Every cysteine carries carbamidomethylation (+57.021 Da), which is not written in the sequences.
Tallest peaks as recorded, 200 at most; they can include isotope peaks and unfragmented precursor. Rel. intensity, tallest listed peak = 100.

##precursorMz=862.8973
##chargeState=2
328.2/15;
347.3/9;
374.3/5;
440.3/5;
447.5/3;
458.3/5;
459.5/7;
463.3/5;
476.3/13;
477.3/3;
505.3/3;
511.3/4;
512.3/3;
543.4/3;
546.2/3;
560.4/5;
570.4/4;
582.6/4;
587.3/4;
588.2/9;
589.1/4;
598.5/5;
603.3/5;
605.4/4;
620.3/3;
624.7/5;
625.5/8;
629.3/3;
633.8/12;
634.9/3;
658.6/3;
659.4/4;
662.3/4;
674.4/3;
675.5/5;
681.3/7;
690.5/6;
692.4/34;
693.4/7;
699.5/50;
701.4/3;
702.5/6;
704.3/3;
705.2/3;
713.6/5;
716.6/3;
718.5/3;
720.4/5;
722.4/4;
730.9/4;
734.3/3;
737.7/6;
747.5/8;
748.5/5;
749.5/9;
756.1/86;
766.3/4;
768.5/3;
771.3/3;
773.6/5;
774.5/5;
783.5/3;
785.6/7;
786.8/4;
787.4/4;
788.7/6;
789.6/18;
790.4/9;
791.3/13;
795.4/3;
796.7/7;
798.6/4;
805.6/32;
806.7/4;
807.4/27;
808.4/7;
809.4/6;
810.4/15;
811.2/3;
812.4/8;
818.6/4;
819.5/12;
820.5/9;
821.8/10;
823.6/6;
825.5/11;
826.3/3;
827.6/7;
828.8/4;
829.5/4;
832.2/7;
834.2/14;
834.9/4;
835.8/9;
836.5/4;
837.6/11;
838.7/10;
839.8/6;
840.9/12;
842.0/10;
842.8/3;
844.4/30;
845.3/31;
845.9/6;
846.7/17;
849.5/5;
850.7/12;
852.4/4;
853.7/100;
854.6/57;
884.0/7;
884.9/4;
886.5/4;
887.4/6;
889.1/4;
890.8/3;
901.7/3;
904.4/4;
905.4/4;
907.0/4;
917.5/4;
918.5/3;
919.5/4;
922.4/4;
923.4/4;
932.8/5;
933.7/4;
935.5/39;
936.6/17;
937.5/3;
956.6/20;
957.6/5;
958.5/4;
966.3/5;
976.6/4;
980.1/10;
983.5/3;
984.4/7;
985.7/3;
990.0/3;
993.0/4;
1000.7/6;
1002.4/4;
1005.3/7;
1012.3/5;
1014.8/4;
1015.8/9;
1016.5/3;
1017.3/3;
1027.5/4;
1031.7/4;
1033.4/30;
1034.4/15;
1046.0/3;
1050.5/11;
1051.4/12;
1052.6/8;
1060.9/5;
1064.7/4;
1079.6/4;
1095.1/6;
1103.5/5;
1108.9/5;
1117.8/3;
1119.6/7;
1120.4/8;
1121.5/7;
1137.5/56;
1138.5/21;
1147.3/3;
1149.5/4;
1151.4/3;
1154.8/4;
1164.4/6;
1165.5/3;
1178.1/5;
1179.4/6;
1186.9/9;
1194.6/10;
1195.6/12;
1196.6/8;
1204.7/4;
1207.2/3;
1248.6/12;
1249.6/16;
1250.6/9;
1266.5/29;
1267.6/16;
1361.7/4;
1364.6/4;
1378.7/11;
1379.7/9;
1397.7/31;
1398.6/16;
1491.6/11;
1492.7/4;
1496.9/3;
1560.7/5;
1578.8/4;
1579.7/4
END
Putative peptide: DVIMESDKDSEELSK (prob. 0.99)
Modified residues: none
Formula: C70H117N17O31S
Calculated mass: 1723.7822 Da
Precursor error: -1.3 ppm
Intensity explained: 45%
Observed mass: 1723.780 Da
Residues the ladder does not order: none
Explained peaks:
- 347.3: y(3)
- 476.3: y(4)
- 605.4: y(5)
- 692.4: y(6)
- 807.4: y(7)
- 935.5: y(8)
- 1050.5: y(9)
- 1137.5: y(10)
- 1266.5: y(11)
- 633.8: y(11)(2+)
- 1397.7: y(12)
- 699.5: y(12)(2+)
- 756.1: y(13)(2+)
- 805.6: y(14)(2+)
- 328.2: b(3)
- 588.2: b(5)
- 1033.4: b(9)
- 1120.4: b(10)
- 1378.7: b(12)
- 1491.6: b(13)
- 1578.8: b(14)
- 458.3: y(4)-H2O
- 587.3: y(5)-H2O
- 674.4: y(6)-H2O
- 917.5: y(8)-H2O
- 1119.6: y(10)-H2O
- 1248.6: y(11)-H2O
- 1016.5: b(9)-NH3
- 1103.5: b(10)-NH3
- 1560.7: b(14)-H2O
- 1249.6: b(11) or y(11)-NH3
- 853.7: parent-H2O(2+)
- 477.3: y(4) isotope
- 589.1: b(5) isotope
- 693.4: y(6) isotope
- 808.4: y(7) isotope
- 936.6: y(8) isotope
- 1034.4: b(9) isotope
- 1121.5: b(10) isotope
- 1138.5: y(10) isotope
- 1267.6: y(11) isotope
- 1379.7: b(12) isotope
- 1398.6: y(12) isotope
- 1579.7: b(14) isotope

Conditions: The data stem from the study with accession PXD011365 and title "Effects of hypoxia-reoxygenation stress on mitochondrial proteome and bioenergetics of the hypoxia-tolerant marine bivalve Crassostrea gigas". The sample under study is from Magallana gigas. Sample conditions: material: gill mitochondria; extract: phosphoprotein-enriched mitochondrial proteins. Proteins were digested with trypsin. The fragment scans are low resolution (about ±0.5 m/z).